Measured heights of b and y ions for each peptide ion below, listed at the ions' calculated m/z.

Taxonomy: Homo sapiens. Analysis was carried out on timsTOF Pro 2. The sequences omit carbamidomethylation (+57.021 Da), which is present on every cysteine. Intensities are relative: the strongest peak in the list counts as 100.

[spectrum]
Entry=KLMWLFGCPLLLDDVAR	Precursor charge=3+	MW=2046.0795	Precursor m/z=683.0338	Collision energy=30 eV
#MZ;Abund (%);ion
345.224;67;y3
410.233;36;b6 2+
460.251;15;y4
506.295;15;y9 2+
559.306;15;b4
567.285;29;b9 2+
575.278;100;y5
623.827;17;b10 2+
672.390;45;b5
688.356;61;y12 2+
688.362;73;y6
801.446;43;y7
819.459;27;b6
876.480;15;b7
914.531;55;y8
1011.583;55;y9
1036.511;43;b8
1246.647;35;b10
1359.732;32;b11

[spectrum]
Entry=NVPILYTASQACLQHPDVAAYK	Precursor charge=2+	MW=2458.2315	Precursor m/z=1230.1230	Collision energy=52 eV
#MZ;Abund (%);ion
452.250;68;y4
537.340;18;b5
700.403;19;b6
763.398;42;y7
801.451;95;b7
900.457;21;y8
959.520;37;b9
1158.615;100;b11
1372.668;86;y12
1587.758;67;y14
1696.848;19;b15

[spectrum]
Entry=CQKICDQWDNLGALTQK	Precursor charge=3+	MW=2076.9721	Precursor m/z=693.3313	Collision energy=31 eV
#MZ;Abund (%);ion
275.171;9;y2
289.096;20;b2
376.219;15;y3
403.170;20;b6 2+
417.191;9;b3
422.748;18;y8 2+
467.199;17;b7 2+
489.303;17;y4
530.276;15;b4
560.239;14;b8 2+
560.340;20;y5
573.301;16;y10 2+
617.362;100;y6
617.753;15;b9 2+
674.774;10;b10 2+
690.306;9;b5
694.844;19;y12 2+
730.446;12;y7
731.316;14;b11 2+
774.859;8;y13 2+
805.333;8;b6
844.489;26;y8
895.449;9;y15 2+
933.392;19;b7
959.478;9;y16 2+
959.516;19;y9
1119.471;19;b8
1145.595;4;y10
1234.498;3;b9
1273.654;8;y11

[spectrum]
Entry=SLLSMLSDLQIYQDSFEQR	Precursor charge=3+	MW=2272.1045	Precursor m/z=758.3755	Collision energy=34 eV
#MZ;Abund (%);ion
401.239;46;b4
432.220;100;y3
455.207;15;y7 2+
579.289;72;y4
645.364;64;b6
666.321;69;y5
781.348;97;y6
909.406;33;y7
1072.469;15;y8
1088.566;16;b10
1313.612;15;y10

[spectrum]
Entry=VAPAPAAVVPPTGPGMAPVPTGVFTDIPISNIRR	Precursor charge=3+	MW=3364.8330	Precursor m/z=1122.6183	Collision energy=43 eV
#MZ;Abund (%);ion
268.166;100;b3
507.293;35;b6
677.398;40;b8
776.466;19;b9
1184.675;16;y10
1295.694;68;y25 2+
1345.228;46;y26 2+
1394.763;57;y27 2+
1465.800;35;y29 2+
1514.326;71;y30 2+

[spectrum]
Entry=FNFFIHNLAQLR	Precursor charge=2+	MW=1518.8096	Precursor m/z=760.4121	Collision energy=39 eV
#MZ;Abund (%);ion
262.119;92;b2
288.203;13;y2
409.187;82;b3
416.262;51;y3
487.299;36;y4
556.255;38;b4
600.383;42;y5
669.340;42;b5
714.426;87;y6
806.398;11;b6
851.485;100;y7
920.441;22;b7
964.569;38;y8
1033.525;59;b8
1104.562;11;b9
1111.637;22;y9
1258.705;10;y10

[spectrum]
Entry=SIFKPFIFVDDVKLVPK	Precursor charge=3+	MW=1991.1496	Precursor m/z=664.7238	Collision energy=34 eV
#MZ;Abund (%);ion
201.123;50;b2
244.166;28;y2
292.710;28;y5 2+
342.244;100;y6 2+
343.234;48;y3
348.192;20;b3
399.758;57;y7 2+
417.250;30;b7 2+
456.318;13;y4
457.271;8;y8 2+
476.287;43;b4
490.784;40;b8 2+
506.806;33;y9 2+
580.340;24;y10 2+
584.413;68;y5
683.481;11;y6
710.416;34;y12 2+
720.408;22;b6
798.508;22;y7
825.469;19;b14 2+
833.492;90;b7
913.535;9;y8
980.560;21;b8
1012.604;20;y9
1079.629;40;b9
1159.672;47;y10
1194.656;8;b10
1309.683;28;b11
1408.751;9;b12